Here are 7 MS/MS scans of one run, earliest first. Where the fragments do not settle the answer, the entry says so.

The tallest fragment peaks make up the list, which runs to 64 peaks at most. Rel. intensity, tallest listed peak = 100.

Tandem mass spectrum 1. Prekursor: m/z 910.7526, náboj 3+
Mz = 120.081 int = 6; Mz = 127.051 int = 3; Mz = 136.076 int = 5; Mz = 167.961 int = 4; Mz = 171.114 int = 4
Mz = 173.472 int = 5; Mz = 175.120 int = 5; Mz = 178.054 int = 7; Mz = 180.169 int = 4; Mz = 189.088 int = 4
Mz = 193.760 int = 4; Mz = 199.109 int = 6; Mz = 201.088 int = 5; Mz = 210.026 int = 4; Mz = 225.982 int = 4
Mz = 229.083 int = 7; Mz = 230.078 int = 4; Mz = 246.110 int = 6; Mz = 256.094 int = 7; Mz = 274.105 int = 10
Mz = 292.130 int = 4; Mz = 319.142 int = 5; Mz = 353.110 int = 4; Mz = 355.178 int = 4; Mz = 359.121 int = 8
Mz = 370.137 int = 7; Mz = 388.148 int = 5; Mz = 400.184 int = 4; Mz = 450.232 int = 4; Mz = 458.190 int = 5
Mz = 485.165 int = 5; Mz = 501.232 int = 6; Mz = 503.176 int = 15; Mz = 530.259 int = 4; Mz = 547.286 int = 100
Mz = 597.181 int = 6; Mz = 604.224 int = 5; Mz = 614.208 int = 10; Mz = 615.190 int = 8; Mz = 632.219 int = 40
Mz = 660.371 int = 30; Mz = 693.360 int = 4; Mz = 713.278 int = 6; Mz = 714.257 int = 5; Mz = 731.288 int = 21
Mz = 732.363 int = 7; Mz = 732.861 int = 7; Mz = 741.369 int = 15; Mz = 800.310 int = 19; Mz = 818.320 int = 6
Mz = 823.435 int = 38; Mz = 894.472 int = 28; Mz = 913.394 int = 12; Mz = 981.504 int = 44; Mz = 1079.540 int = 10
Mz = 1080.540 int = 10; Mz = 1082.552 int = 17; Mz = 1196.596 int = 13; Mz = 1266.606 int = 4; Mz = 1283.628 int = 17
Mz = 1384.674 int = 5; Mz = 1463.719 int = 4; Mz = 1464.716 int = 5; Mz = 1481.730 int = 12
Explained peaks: y1 +R at 175.120 | y4 +SST at 450.232 | y5 +P at 547.286 | y6 +L at 660.371 | y7 +Y at 823.435 | y8 +A at 894.472 | y9 +S at 981.504 | y10 +T at 1082.552 | y11 +N at 1196.596 | y12 +S at 1283.628 | y13 +T at 1384.674 | y14 +P at 1481.730 | y14^2 at 741.369 | b2 +(cam)-DT at 274.105 | b3 +N at 388.148 | b4 +D at 503.176 | b5 +E at 632.219 | b6 +V at 731.288 | b7 +S at 818.320 | y5-NH3 at 530.259 | y12-NH3 at 1266.606 | y14-H2O at 1463.719 | y14-NH3 at 1464.716 | y14-H2O^2 at 732.363 | y14-NH3^2 at 732.861 | b2-H2O at 256.094 | b3-H2O at 370.137 | b4-H2O at 485.165 | b5-H2O at 614.208 | b5-NH3 at 615.190 | b6-H2O at 713.278 | b6-NH3 at 714.257 | b7-H2O at 800.310 | b8-H2O at 913.394 | a2 at 246.110 | a5 at 604.224 | int PT-CO at 171.114 | int TS at 189.088 | int PT at 199.109 | int ND at 230.078 | int FGN at 319.142 | int NDE at 359.121 | int NPTS at 400.184 | int NDEV at 458.190 | int PTSNT at 501.232 | imm(F) at 120.081 | imm(Y) at 136.076
Rank 1: (cam)-DTNDEVSLFGNPTSNTSAYLPSSTR (likely)

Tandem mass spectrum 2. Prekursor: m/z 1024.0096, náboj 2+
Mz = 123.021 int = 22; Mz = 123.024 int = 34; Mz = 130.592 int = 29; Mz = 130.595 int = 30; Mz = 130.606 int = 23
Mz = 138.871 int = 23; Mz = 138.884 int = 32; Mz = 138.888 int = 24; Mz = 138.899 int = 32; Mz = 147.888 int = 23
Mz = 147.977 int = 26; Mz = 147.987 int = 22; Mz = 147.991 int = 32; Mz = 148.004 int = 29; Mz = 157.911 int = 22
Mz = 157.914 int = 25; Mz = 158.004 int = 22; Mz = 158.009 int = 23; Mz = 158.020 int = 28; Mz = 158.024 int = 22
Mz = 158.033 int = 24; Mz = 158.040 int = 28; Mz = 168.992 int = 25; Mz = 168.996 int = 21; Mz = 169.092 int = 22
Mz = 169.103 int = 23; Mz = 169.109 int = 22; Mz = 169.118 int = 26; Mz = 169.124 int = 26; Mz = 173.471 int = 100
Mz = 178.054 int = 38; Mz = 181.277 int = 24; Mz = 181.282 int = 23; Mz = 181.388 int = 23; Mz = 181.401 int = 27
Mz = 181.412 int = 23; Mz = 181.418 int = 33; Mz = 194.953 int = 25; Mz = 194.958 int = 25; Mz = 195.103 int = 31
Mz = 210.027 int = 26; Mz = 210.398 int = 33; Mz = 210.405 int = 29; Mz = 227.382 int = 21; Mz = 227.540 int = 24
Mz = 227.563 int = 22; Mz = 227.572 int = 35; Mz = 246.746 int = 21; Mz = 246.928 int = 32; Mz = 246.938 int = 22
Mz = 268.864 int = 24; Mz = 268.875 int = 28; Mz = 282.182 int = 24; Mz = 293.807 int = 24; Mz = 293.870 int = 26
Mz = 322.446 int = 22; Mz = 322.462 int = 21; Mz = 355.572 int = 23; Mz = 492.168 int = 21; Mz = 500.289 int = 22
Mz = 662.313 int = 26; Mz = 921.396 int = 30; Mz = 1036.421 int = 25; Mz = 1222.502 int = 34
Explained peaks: y7 at 662.313 | y10 +GSN(deam) at 921.396 | y11 +D at 1036.421 | y12 +W at 1222.502
Rank 1: LIPIAFAVWDGSN(deam)GDAGSQK (toss-up)

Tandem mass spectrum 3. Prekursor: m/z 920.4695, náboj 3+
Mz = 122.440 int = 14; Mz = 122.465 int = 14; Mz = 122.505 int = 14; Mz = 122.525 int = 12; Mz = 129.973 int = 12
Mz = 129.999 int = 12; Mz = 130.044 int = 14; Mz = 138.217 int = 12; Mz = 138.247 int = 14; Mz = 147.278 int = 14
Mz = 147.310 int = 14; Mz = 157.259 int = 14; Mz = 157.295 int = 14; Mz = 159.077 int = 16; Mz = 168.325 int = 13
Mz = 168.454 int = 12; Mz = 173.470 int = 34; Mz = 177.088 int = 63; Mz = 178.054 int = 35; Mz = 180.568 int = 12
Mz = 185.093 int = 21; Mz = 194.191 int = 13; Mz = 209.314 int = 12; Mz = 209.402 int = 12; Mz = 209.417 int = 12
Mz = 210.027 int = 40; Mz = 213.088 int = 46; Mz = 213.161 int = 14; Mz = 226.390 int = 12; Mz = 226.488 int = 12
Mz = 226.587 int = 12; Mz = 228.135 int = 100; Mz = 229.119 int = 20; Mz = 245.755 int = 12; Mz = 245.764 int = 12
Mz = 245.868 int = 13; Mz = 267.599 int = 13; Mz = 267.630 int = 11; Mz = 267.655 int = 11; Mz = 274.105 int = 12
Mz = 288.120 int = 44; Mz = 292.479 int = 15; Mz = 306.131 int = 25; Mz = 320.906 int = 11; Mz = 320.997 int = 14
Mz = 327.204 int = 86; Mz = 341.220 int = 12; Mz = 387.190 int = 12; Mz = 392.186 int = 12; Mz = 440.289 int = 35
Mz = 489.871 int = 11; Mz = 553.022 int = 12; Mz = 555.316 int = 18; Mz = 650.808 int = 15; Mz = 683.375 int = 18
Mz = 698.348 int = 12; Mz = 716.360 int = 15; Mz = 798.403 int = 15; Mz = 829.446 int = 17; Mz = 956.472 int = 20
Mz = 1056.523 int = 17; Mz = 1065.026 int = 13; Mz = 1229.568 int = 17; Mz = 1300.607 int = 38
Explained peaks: y2 +TG at 177.088 | y3 +E at 306.131 | b2 +VQ at 228.135 | b3 +V at 327.204 | b4 +I at 440.289 | b5 +D at 555.316 | b6 +Q at 683.375 | b7 +D at 798.403 | b9 +SA at 956.472 | b12 +TGD at 1229.568 | b13 +A at 1300.607 | y2-H2O at 159.077 | y3-H2O at 288.120 | y4-H2O at 387.190 | int DSA at 274.105 | int QVI at 341.220
Rank 1: VQVIDQDSATGDALTGATASNIILVETG (very likely)
Molecular formula: C116H195N31O46
Protein match: S-layer protein (KsCSTR_09970, A0A6G7GLF5)

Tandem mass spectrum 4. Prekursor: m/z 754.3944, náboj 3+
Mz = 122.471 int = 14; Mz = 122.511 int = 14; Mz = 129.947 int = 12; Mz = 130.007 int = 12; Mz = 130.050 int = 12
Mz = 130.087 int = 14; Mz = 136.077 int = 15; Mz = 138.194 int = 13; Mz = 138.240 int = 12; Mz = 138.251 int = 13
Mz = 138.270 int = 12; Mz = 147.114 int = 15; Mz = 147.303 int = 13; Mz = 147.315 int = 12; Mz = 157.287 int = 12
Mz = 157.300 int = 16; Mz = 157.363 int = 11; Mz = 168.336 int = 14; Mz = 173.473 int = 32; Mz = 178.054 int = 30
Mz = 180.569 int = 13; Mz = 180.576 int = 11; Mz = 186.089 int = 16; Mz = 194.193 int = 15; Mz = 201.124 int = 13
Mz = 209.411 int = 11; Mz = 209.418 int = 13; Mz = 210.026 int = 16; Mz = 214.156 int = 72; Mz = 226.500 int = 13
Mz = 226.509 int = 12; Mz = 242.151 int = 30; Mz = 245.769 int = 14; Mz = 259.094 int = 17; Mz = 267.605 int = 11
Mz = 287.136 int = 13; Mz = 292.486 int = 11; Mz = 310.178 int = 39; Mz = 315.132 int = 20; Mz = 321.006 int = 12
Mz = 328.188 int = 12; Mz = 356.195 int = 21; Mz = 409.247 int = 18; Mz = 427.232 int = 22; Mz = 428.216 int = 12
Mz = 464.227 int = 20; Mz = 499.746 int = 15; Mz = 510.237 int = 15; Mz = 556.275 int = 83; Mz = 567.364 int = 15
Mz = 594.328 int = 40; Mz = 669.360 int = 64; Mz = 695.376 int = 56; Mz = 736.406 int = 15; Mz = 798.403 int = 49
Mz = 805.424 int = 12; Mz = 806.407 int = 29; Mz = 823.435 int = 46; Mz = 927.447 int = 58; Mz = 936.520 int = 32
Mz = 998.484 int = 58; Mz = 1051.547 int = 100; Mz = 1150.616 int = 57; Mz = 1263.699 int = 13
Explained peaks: y1 +K at 147.114 | y2 +Y at 310.178 | y3 +V at 409.247 | y5 +GQ at 594.328 | y6 +T at 695.376 | y7 +Q at 823.435 | y8 +I at 936.520 | y9 +D at 1051.547 | y10 +V at 1150.616 | y11 +L at 1263.699 | b2 +(cam)-AI at 242.151 | b3 +N at 356.195 | b4 +A at 427.232 | b5 +E at 556.275 | b6 +I at 669.360 | b7 +E at 798.403 | b8 +E at 927.447 | b9 +A at 998.484 | y1-NH3 at 130.087 | y7-H2O at 805.424 | y7-NH3 at 806.407 | a2 at 214.156 | int NA at 186.089 | int EE at 259.094 | int QTG at 287.136 | int NAE at 315.132 | int LVD at 328.188 | int INAE at 428.216 | imm(Y) at 136.077
Rank 1: (cam)-AINAEIEEALVDIQTGQVYK (likely)

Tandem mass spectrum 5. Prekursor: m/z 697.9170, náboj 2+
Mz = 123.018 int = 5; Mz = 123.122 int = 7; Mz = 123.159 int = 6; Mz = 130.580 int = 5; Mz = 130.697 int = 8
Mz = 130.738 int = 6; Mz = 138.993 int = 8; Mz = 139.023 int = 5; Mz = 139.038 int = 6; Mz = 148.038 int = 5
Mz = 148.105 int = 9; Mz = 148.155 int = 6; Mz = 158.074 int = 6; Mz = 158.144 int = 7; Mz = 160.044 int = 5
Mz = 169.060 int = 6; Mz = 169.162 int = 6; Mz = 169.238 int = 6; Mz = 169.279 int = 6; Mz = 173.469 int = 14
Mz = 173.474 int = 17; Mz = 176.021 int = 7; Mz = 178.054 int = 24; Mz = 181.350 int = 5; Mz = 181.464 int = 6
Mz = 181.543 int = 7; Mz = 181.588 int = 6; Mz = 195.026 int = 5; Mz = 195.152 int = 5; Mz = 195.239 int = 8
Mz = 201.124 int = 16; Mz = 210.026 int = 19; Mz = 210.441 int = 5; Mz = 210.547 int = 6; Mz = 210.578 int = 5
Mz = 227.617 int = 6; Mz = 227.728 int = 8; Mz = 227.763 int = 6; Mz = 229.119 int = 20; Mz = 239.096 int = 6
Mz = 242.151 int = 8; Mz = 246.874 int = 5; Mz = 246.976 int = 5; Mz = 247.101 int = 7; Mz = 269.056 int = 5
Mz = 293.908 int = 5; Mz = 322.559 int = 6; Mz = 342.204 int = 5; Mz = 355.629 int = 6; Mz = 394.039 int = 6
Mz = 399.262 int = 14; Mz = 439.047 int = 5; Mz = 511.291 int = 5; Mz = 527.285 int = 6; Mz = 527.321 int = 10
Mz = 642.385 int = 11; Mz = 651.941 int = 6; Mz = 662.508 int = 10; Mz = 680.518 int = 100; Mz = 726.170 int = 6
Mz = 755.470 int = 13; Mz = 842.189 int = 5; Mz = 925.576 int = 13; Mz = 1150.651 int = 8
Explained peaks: y4 at 399.262 | y6 +KD at 642.385 | y7 +I at 755.470 | y9 +GI at 925.576 | y10^2 +Q at 527.321 | b2 +DI at 229.119 | b3 +L at 342.204 | b5 +QG at 527.285 | b11 at 1150.651 | a2 at 201.124
Rank 1: DILQGIIKDPGLL (near certain)
Molecular formula: C64H111N15O19

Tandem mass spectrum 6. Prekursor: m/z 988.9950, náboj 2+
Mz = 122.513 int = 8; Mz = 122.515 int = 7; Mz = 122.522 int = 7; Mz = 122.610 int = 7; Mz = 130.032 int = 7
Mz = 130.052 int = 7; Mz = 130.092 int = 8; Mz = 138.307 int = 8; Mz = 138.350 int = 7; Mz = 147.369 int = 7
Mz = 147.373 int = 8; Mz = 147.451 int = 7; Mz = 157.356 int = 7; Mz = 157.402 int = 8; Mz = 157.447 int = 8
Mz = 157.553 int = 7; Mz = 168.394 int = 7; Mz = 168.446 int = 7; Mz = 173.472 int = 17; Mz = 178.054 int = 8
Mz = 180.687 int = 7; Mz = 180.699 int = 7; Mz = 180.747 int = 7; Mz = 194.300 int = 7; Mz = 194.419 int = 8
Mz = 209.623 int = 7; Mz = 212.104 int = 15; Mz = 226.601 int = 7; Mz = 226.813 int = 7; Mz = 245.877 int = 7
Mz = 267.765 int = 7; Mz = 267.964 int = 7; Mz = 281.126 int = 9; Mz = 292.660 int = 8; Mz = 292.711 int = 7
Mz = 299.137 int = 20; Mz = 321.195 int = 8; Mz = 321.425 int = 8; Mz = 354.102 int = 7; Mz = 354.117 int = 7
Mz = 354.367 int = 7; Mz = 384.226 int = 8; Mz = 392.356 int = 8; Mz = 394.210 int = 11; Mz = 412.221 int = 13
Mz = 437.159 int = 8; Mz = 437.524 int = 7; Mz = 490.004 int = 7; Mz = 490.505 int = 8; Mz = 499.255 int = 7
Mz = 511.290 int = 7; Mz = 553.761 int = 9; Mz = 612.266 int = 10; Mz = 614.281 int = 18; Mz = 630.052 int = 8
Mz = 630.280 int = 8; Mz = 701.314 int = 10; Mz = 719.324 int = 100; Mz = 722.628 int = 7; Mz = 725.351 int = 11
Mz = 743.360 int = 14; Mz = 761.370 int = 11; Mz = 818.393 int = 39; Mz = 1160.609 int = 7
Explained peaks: y7 at 719.324 | y8 +V at 818.393 | b8 at 761.370 | y7-H2O at 701.314 | b7-H2O at 630.280 | b8-H2O at 743.360 | int PNS-H2O at 281.126 | int PNS at 299.137 | int PNSL at 412.221 | int PNSLS at 499.255 | int PNSLSD at 614.281
Rank 1: ISSTDGSLIWVVPNSLSDS (toss-up)

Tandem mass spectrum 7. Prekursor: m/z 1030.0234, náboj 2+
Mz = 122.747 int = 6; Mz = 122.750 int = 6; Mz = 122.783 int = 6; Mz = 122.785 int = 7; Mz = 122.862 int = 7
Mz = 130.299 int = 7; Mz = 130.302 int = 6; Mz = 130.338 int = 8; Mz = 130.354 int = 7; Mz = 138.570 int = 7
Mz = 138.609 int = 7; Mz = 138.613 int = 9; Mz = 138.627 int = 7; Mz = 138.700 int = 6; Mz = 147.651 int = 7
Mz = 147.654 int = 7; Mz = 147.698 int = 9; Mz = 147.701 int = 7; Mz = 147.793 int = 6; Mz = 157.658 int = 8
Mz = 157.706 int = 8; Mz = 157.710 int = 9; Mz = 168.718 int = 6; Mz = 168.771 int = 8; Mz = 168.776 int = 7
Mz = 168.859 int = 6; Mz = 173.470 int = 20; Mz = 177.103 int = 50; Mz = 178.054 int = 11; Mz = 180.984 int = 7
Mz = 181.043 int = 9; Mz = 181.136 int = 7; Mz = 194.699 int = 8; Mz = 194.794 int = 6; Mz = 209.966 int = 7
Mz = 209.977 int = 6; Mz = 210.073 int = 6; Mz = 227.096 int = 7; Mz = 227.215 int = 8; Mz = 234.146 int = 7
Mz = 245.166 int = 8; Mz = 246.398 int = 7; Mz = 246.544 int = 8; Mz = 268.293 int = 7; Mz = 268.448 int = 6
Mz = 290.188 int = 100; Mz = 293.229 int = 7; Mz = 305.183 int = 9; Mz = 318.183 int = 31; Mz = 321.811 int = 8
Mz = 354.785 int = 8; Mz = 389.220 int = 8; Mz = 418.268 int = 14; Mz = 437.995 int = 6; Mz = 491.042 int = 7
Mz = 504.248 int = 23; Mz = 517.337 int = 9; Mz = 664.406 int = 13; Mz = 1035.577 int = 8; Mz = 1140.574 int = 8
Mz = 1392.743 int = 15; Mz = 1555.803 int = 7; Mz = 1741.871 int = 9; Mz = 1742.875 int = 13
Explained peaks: y2 +SK at 234.146 | y3 +A at 305.183 | y4 +L at 418.268 | y5 +V at 517.337 | y6 +F at 664.406 | y9 +EEI at 1035.577 | y13 at 1392.743 | y14 +Y at 1555.803 | y16 +AD at 1741.871 | b2 +(cam)-FI at 318.183 | b3 +A at 389.220 | b4 +D at 504.248 | a1 at 177.103 | a2 at 290.188 | y16 13C at 1742.875
Rank 1: (cam)-FIADYGSNVEEIFVLASK (likely)

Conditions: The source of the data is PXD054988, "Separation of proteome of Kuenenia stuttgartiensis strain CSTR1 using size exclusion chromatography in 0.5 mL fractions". The origin of the sample is Candidatus Kuenenia stuttgartensis. Sample details: run type: fraction series; strain: CSTR1; material: cell extract; extract: size exclusion fraction F4 (0.5 mL); fraction: F4. Digestion was done with trypsin. Setup: Orbitrap Fusion, HCD.